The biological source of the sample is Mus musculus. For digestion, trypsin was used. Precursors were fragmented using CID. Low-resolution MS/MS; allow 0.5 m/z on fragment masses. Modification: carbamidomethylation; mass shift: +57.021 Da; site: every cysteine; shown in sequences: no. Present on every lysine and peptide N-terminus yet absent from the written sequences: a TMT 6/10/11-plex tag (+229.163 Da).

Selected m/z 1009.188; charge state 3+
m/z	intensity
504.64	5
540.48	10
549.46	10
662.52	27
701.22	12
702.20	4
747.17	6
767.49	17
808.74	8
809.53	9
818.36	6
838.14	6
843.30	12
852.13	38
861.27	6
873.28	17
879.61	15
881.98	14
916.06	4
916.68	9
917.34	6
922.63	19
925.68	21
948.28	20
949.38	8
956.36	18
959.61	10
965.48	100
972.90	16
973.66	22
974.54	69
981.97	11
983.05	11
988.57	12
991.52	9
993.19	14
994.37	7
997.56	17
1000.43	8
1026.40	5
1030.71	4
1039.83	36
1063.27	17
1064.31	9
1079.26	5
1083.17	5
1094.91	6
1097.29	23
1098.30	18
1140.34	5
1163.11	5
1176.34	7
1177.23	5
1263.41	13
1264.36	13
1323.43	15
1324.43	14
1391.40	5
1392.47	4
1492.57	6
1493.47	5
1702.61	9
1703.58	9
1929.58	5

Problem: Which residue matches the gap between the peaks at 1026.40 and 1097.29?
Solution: A difference of 70.89 is observed; it matches alanine (A), residue mass 71.04.

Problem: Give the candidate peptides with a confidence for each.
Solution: WLGDHSTAPEPLTQSLDSNKEEL - confident, 99%

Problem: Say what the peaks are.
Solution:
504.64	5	unassigned
540.48	10	unassigned
549.46	10	b8^2
662.52	27	b10^2
701.22	12	b4
702.20	4	b4 iso1
747.17	6	unassigned
767.49	17	b12^2
808.74	8	b13-H2O^2
809.53	9	unassigned
818.36	6	unassigned
838.14	6	b5
843.30	12	unassigned
852.13	38	y13^2
861.27	6	y5
873.28	17	unassigned
879.61	15	b20^3
881.98	14	b14^2
916.06	4	unassigned
916.68	9	unassigned
917.34	6	unassigned
922.63	19	b21^3
925.68	21	b15^2
948.28	20	y6
949.38	8	y6 iso1
956.36	18	y15-NH3^2 or y15-H2O^2
959.61	10	unassigned
965.48	100	b22^3 or y15^2
972.90	16	b16-H2O^2
973.66	22	unassigned
974.54	69	unassigned
981.97	11	b16^2
983.05	11	unassigned
988.57	12	unassigned
991.52	9	y16-H2O^2
993.19	14	unassigned
994.37	7	unassigned
997.56	17	unassigned
1000.43	8	y16^2
1026.40	5	b7
1030.71	4	unassigned
1039.83	36	b17^2
1063.27	17	y7
1064.31	9	y7 iso1
1079.26	5	b8-H2O
1083.17	5	b18^2
1094.91	6	y18^2
1097.29	23	b8
1098.30	18	b8 iso1
1140.34	5	b19^2
1163.11	5	y19^2
1176.34	7	unassigned
1177.23	5	unassigned
1263.41	13	y9
1264.36	13	unassigned
1323.43	15	b10
1324.43	14	b10 iso1
1391.40	5	y10
1392.47	4	y10 iso1
1492.57	6	y11
1493.47	5	y11 iso1
1702.61	9	y13
1703.58	9	y13 iso1
1929.58	5	unassigned